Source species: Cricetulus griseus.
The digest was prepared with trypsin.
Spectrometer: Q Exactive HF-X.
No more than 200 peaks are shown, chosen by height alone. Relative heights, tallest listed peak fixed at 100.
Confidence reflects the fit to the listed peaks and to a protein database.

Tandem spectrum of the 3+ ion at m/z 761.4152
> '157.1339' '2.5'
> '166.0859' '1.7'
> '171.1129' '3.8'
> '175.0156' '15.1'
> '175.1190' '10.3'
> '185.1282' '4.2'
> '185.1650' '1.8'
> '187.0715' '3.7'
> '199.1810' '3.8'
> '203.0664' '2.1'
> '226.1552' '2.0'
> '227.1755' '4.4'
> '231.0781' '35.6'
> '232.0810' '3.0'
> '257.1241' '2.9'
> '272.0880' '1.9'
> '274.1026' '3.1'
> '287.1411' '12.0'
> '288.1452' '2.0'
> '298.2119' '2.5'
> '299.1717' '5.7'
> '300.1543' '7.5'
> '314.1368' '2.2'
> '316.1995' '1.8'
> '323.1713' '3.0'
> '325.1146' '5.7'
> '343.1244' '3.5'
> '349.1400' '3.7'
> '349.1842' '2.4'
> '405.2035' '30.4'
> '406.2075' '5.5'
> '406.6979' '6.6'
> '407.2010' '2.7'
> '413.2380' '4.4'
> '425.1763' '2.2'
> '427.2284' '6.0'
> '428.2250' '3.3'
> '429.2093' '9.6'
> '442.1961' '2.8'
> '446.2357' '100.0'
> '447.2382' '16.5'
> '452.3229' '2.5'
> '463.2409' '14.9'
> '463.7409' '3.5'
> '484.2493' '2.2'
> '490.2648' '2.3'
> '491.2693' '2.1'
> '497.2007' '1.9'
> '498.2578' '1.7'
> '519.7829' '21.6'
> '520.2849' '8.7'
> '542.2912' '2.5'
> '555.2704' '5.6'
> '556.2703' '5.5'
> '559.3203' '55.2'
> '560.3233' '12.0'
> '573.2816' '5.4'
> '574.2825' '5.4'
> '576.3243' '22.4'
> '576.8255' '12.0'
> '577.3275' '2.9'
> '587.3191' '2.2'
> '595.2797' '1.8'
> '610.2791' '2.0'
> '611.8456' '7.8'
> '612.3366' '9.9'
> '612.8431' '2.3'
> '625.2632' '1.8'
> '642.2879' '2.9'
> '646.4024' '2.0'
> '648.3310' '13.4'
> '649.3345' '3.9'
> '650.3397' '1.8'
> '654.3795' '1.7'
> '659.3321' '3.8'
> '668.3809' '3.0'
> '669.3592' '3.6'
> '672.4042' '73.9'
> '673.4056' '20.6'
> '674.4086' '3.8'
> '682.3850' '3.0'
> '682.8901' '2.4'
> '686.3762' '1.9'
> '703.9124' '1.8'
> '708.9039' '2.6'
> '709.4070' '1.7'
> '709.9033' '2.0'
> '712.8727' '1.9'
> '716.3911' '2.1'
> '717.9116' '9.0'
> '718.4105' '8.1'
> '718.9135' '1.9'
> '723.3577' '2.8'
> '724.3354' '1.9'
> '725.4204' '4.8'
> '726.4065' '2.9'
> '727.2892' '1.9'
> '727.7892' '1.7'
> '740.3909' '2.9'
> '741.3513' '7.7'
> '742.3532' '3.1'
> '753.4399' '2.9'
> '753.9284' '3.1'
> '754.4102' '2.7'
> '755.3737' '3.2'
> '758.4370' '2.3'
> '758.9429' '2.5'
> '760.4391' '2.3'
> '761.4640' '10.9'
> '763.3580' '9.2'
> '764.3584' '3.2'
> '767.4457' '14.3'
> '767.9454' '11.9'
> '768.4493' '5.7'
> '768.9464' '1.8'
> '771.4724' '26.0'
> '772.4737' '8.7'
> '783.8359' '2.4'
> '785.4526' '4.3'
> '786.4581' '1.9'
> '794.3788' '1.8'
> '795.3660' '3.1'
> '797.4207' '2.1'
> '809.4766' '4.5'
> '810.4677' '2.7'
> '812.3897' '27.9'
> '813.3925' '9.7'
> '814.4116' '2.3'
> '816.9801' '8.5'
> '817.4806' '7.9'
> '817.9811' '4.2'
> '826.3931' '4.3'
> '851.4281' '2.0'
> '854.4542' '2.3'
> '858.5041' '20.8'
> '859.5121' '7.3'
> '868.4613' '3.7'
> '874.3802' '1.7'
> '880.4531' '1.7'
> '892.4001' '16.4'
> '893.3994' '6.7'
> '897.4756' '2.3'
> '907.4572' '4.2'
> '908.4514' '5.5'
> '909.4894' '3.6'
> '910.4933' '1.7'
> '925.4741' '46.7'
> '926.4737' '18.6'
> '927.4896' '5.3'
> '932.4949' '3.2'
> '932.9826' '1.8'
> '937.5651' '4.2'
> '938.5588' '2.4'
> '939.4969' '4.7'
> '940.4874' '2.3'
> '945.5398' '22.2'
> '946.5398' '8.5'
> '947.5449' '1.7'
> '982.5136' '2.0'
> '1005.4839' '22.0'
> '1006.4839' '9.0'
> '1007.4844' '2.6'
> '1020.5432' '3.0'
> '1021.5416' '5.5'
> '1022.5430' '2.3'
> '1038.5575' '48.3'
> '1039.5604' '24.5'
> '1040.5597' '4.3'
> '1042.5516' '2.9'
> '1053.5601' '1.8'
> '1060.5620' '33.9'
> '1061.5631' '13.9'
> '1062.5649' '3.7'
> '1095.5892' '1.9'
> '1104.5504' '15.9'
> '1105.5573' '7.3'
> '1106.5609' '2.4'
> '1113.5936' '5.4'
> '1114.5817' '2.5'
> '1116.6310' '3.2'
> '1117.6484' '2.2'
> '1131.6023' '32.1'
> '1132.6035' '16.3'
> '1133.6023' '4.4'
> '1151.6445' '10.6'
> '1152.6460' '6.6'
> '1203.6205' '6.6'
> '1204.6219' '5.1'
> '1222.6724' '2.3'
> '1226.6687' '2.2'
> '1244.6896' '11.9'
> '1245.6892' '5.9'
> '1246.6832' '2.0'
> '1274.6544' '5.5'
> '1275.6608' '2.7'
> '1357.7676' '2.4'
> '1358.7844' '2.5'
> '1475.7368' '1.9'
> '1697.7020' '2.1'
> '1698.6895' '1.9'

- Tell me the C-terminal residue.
  R = arginine.

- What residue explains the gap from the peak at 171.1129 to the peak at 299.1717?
  Gap 128.0588: glutamine (Q), residue mass 128.0586.

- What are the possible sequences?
  VAQQGGAEALLIAN[Deamidated]SSVLLPSSR
Match probability: 99%
Next best: none

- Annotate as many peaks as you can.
  157.1339: AL-CO internal
171.1129: b2
175.1190: y1
185.1282: AL internal
187.0715: AN[Deamidated] internal
199.1810: LL-CO internal
203.0664: N[Deamidated]S internal
227.1755: LL internal
257.1241: QQ internal
274.1026: AN[Deamidated]S internal
298.2119: ALL internal
299.1717: b3
300.1543: IAN[Deamidated] internal
349.1842: y3
413.2380: LIAN[Deamidated] internal
427.2284: b4
428.2250: y4-H2O
429.2093: y4-NH3
446.2357: y4
447.2382: y4 isotope
484.2493: b5
542.2912: y5-NH3
559.3203: y5
560.3233: y5 isotope
595.2797: b7-NH3
672.4042: y6
673.4056: y6 isotope
674.4086: y6 2nd isotope
741.3513: b8
742.3532: b8 isotope
771.4724: y7
772.4737: y7 isotope
794.3788: b9-H2O
795.3660: b9-NH3
812.3897: b9
813.3925: b9 isotope
858.5041: y8
859.5121: y8 isotope
897.4756: a10
907.4572: b10-H2O
908.4514: b10-NH3
925.4741: b10
926.4737: b10 isotope
945.5398: y9
946.5398: y9 isotope
947.5449: y9 2nd isotope
1020.5432: b11-H2O
1038.5575: b11
1039.5604: b11 isotope
1040.5597: b11 2nd isotope
1042.5516: y10-H2O
1060.5620: y10
1061.5631: y10 isotope
1062.5649: y10 2nd isotope
1113.5936: y11-H2O
1114.5817: y11-NH3
1131.6023: y11
1132.6035: y11 isotope
1133.6023: y11 2nd isotope
1151.6445: b12
1152.6460: b12 isotope
1222.6724: b13
1226.6687: y12-H2O
1244.6896: y12
1245.6892: y12 isotope
1246.6832: y12 2nd isotope
1357.7676: y13

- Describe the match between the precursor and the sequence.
  Computed m/z 761.4165, giving -1.8 ppm error.

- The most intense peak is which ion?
  m/z 446.2357 represents y4, namely the last 4 residues (PSSR), charge 1+.

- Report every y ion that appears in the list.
  y1, y3, y4, y5, y6, y7, y8, y9, y10, y11, y12 and y13.